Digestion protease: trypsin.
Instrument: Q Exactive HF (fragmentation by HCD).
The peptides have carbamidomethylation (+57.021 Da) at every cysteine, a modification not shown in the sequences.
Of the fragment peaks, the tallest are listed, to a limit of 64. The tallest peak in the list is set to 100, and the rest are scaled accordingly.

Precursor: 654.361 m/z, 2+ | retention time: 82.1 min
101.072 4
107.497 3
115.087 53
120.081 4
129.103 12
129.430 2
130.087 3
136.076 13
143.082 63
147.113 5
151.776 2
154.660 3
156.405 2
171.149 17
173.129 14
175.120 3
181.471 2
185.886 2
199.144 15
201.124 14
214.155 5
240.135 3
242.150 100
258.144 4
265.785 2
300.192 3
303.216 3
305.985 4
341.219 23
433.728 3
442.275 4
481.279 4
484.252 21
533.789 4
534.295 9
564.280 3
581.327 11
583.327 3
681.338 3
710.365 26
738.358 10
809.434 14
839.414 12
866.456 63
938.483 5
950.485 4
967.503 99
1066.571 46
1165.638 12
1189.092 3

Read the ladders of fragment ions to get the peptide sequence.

The precursor sits at m/z 654.361 with charge 2+, so the neutral mass is 1306.707 Da.

y ions: C-terminus first, starting mass water plus a proton (19.018):
y1 147.113: +128.095 = K
y2 303.216: +156.103 = R
y4 581.327: +278.111 = a gap that may be F + M (this step gives no order)
y5 710.365: +129.038 = E
y6 809.434: +99.069 = V
y7 866.456: +57.022 = G
y8 967.503: +101.047 = T
y9 1066.571: +99.068 = V
y10 1165.638: +99.067 = V
Taking the last y ion from MH+ leaves 142.08 = perhaps A + A

Series: b; read from: N-terminus; start: a proton (1.007):
b 143.082: +142.075 = perhaps A + A
b 242.150: +99.068 = V
b 341.219: +99.069 = V

From these steps alone: <gap 142.075>VVTGVE<gap 278.111>RK.

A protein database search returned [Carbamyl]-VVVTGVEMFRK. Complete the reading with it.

[Carbamyl]-V accounts for the 142.075 gap (calc. 142.074).
MF accounts for the 278.111 gap (calc. 278.109).
Calculated mass 1306.707 Da; observed 1306.707 Da.

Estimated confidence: probable, 90%
Explained peaks: b2+ = 242.15 | y8+ = 967.50 | b1+ = 143.08 | y7+ = 866.46 | a1+ = 115.09 | y9+ = 1066.57 | y5+ = 710.37 | b3+ = 341.22 | y8++ = 484.25 | int(VV-CO) = 171.15 | int(VV) = 199.14 | y6+ = 809.43 | int(VT) = 201.12 | int(VT-CO) = 173.13 | y1-H2O+ = 129.10 | y10+ = 1165.64 | y4+ = 581.33 | y1+ = 147.11 | a2+ = 214.16 | y9++ = 533.79 | b5-H2O+ = 481.28 | y8-NH3+ = 950.49 | int(VTG) = 258.14 | F immonium = 120.08 | int(VTG-H2O) = 240.14 | y2+ = 303.22 | y10++ = 583.33 | y7++ = 433.73 | int(VVT) = 300.19 | y1-NH3+ = 130.09